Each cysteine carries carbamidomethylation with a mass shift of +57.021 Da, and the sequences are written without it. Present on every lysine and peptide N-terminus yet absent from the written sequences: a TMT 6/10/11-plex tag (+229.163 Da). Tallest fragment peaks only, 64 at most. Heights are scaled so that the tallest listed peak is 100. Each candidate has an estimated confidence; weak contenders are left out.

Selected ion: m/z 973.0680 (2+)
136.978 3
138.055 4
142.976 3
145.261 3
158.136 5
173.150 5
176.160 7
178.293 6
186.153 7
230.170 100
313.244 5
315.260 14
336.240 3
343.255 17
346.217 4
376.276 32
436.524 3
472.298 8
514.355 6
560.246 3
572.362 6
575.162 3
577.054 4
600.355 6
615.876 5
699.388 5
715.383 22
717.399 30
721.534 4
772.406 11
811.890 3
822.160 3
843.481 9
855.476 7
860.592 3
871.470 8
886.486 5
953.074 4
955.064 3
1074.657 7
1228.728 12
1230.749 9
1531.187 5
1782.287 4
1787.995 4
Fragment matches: 376.276 (y1 +K), 717.399 (y4 +PED), 1074.657 (y5 +K), 1230.749 (y7 +GV), 615.876 (y7++), 343.255 (b1 +I), 472.298 (b2 +E), 600.355 (b3 +Q), 715.383 (b4 +D), 772.406 (b5 +G), 871.470 (b6 +V), 1228.728 (b7 +K), 699.388 (y4-H2O), 315.260 (a1), 572.362 (a3), 843.481 (a6), 514.355 (int GVK), 230.170 (tag ion)
Likeliest peptide: IEQDGVKPEDK
Estimated probability: 99%
Mods: only the fixed ones
Theoretical neutral mass: 1944.1136 Da
Error: +4.0 ppm
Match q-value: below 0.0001
Source protein: Neuromodulin (Gap43, P06837)
Protein's organism: Mus musculus
Neutral mass: 1944.121 Da

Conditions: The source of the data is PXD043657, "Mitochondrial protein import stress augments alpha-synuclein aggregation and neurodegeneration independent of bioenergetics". This sample is of Mus musculus origin. Experimental condition: material: spinal cord, Triton X-100 insoluble fraction; extract: 0.5% Triton X-100 insoluble fraction. Protein cleavage by trypsin. Recorded on Orbitrap Fusion Lumos.